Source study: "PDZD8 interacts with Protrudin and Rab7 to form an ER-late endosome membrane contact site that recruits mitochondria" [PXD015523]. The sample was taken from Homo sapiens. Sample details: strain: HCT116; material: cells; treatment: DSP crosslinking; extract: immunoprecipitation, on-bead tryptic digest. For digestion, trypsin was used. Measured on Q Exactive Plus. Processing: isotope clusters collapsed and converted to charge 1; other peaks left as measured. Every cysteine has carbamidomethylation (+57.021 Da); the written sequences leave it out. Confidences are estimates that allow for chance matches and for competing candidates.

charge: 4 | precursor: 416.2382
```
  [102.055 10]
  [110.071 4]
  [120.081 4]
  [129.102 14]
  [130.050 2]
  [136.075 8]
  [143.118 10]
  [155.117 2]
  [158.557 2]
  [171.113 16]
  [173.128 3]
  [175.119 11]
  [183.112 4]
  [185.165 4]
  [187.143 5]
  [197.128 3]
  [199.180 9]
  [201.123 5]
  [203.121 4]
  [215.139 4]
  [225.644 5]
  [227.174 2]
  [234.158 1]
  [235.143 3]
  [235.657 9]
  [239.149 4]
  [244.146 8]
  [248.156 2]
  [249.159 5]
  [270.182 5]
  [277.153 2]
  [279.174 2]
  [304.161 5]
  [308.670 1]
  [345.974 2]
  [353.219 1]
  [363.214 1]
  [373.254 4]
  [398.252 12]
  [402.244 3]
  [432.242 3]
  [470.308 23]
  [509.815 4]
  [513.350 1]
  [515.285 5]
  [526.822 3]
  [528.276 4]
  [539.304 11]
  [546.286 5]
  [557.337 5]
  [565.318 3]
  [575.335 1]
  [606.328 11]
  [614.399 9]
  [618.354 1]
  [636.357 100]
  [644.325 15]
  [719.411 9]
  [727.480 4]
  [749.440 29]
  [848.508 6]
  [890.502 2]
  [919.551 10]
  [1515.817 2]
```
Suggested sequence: TKDGLEVAVLPHNIR
Confidence in the match: almost certain, 99%
Other candidates: none in contention
Chemical formula: C73H124N22O22
Calculated monoisotopic mass: 1660.9261 Da
Mass error: -1.4 ppm
Backbone bonds with an ion: 9 of 14
Species: Homo sapiens
Measured neutral mass: 1660.924 Da
Assigned peaks: {"imm E": 102.055, "imm H": 110.071, "internal GL-CO": 143.118, "internal GL": 171.113, "y(1)+": 175.119, "internal VAV": 270.182, "y(3)+": 402.244, "y(9)++": 509.815, "b(5)+": 515.285, "y(4)+": 539.304, "y(5)+": 636.357, "b(6)+": 644.325, "y(6)+": 749.440, "y(7)+": 848.508, "y(8)+": 919.551}